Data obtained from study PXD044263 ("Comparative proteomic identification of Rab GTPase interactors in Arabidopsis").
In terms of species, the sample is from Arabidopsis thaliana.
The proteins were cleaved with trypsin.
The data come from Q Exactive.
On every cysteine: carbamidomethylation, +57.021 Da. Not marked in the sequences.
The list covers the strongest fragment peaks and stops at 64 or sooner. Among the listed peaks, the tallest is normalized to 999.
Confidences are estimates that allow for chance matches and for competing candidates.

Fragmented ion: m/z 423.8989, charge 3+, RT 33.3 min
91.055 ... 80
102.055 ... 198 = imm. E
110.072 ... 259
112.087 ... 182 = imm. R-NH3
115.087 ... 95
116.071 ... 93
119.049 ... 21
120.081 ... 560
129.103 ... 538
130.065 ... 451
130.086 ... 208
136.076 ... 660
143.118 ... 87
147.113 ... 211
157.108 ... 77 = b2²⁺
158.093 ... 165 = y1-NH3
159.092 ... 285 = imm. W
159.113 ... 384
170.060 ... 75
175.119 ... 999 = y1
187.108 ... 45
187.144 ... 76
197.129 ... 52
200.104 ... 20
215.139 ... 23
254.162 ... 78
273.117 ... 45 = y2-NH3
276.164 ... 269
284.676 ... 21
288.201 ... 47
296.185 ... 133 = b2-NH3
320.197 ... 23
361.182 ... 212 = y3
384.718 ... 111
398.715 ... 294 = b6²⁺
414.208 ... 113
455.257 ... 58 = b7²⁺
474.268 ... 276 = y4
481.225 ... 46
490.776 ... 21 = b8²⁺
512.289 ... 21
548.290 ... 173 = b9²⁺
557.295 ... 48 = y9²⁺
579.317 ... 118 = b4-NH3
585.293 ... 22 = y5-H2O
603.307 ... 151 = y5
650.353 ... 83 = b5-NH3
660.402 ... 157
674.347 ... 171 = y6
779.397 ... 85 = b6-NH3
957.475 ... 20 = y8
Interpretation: RRPWAELADR, 0.99
Calculated mass: 1268.6738 Da; Intensity explained: 44%; Cleavages seen: 8 of 9; Order not shown by the fragments: P3-W4